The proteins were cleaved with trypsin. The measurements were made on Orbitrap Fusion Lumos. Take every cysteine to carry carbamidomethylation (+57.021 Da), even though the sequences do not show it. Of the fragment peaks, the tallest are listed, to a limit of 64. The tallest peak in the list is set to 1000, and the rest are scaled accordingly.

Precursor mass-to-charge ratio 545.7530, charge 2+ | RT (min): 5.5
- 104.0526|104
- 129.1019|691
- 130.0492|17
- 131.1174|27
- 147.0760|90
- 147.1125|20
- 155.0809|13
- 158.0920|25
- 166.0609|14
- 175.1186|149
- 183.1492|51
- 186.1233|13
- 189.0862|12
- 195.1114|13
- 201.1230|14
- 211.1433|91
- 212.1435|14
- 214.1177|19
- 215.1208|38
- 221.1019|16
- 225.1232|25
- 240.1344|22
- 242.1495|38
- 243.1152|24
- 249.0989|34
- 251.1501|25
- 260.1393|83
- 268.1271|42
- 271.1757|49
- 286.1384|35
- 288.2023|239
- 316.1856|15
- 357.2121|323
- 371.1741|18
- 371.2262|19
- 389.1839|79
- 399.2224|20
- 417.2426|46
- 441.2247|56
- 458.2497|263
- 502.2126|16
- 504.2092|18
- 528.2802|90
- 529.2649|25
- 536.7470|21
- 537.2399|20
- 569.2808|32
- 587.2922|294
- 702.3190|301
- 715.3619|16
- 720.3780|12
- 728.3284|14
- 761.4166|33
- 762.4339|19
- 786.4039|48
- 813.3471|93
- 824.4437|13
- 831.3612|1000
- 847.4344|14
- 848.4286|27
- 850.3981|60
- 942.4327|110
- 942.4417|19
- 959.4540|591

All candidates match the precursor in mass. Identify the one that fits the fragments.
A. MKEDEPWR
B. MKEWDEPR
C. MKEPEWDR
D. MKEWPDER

MKEDEPWR, choice A. Ion matches (b and y): 9 for A, 6 for B, 6 for C and 6 for D.

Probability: 0.99
What each peak is:
imm(M)	104.05
y1-NH3	158.09
y1	175.12
b2-NH3	243.12
b2	260.14
b3-H2O	371.17
b3	389.18
y3-NH3	441.22
y3	458.25
internal-KEDE	502.21
b4	504.21
prec-H2O++	536.75
prec-NH3++	537.24
y4-H2O	569.28
y4	587.29
y5	702.32
y6-H2O	813.35
y6	831.36
y7-NH3	942.43
y7	959.45